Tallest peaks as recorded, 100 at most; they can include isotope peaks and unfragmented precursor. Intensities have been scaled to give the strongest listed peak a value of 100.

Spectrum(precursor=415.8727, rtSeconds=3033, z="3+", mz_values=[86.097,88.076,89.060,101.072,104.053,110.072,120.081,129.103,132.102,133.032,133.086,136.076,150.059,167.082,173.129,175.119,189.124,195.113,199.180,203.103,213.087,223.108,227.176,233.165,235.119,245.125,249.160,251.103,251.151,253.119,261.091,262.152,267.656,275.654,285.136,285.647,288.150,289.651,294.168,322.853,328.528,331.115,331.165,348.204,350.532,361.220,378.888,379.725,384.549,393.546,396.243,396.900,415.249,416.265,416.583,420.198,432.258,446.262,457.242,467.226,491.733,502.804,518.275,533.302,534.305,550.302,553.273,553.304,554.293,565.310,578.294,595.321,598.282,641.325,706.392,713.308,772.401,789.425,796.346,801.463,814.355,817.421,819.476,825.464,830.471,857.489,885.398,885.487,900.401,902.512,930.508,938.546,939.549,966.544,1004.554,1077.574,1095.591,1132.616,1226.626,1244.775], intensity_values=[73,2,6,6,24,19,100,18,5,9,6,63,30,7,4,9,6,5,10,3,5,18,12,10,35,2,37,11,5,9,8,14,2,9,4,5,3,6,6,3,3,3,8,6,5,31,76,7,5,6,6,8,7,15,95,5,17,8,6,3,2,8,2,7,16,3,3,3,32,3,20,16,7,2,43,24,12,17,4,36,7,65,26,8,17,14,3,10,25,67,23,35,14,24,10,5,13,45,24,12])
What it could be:
  MRYFDTAVSR (99%)
Modified residues: none | Elemental formula: C54H84N16O16S | Monoisotopic mass: 1244.5972 Da | Mass error: -0.7 ppm | Backbone bonds with an ion: 7 of 9
Fragment matches: {"104.05": "M immonium", "120.08": "F immonium", "136.08": "Y immonium", "175.12": "y1", "245.13": "y2-NH3", "262.15": "y2", "288.15": "b2", "361.22": "y3", "432.26": "y4", "533.30": "y5", "598.28": "b4", "713.31": "b5", "796.35": "b6-H2O", "814.36": "b6", "885.40": "b7"}
Probable second peptide in the scan: HRFHKIFQM/3 at m/z 415.22, with y1 150.06, b2 294.17, b4 578.29, b5 706.39, b6 819.48, b7 966.54

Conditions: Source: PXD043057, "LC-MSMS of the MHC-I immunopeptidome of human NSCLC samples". The material is from Homo sapiens. Recorded for this sample: material: lung tumor tissue; clinical group: non-small cell lung carcinoma; extract: MHC class I immunoprecipitation (W6/32), eluted peptides. Enzyme field: none; sample not digested. Acquired on orbitrap.